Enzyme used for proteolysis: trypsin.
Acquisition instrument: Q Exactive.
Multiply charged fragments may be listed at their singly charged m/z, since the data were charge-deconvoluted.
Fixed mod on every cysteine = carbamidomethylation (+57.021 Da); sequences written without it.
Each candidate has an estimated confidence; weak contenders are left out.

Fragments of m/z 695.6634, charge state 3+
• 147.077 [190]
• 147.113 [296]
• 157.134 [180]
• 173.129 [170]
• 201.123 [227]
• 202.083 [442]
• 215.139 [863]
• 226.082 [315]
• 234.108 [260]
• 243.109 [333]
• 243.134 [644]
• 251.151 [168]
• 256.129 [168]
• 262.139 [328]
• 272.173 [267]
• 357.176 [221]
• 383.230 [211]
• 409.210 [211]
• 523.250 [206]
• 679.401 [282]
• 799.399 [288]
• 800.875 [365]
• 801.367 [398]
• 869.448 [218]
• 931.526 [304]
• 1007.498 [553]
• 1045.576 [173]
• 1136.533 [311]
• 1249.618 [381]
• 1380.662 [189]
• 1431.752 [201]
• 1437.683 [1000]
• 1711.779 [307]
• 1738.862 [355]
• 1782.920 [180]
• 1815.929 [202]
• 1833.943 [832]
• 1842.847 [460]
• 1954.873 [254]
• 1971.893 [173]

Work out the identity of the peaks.
y1 = 147.113; y2 = 262.139; y3 = 409.210; y4 = 523.250; y6 = 799.399; y8 = 1007.498; y9 = 1136.533; y10 = 1249.618; y11 = 1380.662; y12 = 1437.683; y13++ = 800.875; y15 = 1842.847; y16 = 1971.893; b2 = 243.134; b3 = 357.176; y14-NH3 = 1711.779; y16-NH3 = 1954.873; a2 = 215.139; internal-NQ = 243.109

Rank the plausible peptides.
IENQYGMLEHAYLNFDK (prob. 0.99)

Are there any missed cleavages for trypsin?
No site was missed.

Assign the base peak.
The ion y12 gives the peak at m/z 1437.683; it corresponds to the last 12 residues (GMLEHAYLNFDK), charge 1+.